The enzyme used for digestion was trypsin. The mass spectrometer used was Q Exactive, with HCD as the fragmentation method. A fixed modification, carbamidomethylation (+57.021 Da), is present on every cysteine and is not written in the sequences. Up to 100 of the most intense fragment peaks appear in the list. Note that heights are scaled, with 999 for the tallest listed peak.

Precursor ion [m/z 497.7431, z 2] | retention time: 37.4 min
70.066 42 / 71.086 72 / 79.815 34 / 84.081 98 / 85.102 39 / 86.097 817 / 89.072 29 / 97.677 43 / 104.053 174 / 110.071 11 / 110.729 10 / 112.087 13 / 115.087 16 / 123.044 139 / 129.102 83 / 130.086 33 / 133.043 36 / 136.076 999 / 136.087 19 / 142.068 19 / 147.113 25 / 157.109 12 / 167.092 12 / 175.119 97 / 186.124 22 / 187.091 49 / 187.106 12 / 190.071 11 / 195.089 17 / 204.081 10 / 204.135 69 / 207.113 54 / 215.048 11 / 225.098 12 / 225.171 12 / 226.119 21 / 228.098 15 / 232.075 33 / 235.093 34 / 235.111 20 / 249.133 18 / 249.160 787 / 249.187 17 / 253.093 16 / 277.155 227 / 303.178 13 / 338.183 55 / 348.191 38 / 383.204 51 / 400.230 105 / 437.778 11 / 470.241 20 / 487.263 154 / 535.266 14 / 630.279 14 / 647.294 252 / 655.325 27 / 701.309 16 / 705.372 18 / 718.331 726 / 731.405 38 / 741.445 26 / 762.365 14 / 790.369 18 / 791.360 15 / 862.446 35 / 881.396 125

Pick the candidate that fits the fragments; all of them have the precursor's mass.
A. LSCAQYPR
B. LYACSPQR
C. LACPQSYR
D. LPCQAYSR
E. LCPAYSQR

B, namely LYACSPQR.

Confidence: confident, 99%
Explained peaks: [(70.066, "imm P"), (86.097, "imm L/I"), (112.087, "imm R-NH3"), (133.043, "imm C(cam)"), (136.076, "imm Y"), (157.109, "y1-H2O"), (175.119, "y1"), (204.081, "internal AC-CO"), (226.119, "internal PQ"), (232.075, "internal AC"), (249.160, "a2"), (277.155, "b2"), (303.178, "y2"), (348.191, "b3"), (383.204, "y3-NH3"), (400.230, "y3"), (470.241, "y4-NH3"), (487.263, "y4"), (647.294, "y5"), (701.309, "y6-NH3"), (718.331, "y6"), (881.396, "y7")]